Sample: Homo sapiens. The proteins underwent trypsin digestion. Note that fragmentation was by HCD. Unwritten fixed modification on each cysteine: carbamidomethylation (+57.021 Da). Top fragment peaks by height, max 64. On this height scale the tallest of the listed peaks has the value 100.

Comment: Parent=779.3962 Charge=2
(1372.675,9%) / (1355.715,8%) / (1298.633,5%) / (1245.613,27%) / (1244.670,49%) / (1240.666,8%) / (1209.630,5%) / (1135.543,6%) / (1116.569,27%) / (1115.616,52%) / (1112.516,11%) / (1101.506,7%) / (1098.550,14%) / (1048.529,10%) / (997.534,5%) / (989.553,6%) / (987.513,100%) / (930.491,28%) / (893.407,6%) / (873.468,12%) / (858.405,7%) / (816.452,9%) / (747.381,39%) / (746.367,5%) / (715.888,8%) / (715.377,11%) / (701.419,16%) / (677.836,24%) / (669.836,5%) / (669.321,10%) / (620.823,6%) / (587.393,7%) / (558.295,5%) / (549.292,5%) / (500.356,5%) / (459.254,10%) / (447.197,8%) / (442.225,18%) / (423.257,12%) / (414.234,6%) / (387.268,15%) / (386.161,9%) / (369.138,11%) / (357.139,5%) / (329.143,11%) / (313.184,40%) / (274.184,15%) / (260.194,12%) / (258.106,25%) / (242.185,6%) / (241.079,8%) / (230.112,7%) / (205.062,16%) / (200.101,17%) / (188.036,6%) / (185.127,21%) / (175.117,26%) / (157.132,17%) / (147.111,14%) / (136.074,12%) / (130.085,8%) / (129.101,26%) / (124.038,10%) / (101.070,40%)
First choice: LAQEQ(+0.98)GGGDNSLLVR (90%); or LAQEQGGGDNSLLVR at M+1 (10%)
Modifications: deamidation on Q5
Elemental formula: C64H108N20O25
Theoretical neutral mass: 1556.7794 Da
Protein: Vacuolar protein sorting-associated protein 51 homolog (VPS51, Q9UID3)
Position in protein: 356-370
Taxon: Homo sapiens
Observed mass: 1556.778 Da
Identified fragments under the best match:
101.07,Q immonium
157.13,a2
175.12,y1
185.13,b2
200.10,internal AQ
230.11,internal QE-CO
258.11,internal QE
274.18,y2
313.18,b3
329.14,internal AQE
387.27,y3
414.23,a4
442.23,b4
500.36,y4
701.42,y6
816.45,y7
873.47,y8
930.49,y9
987.51,y10
1098.55,y11-H2O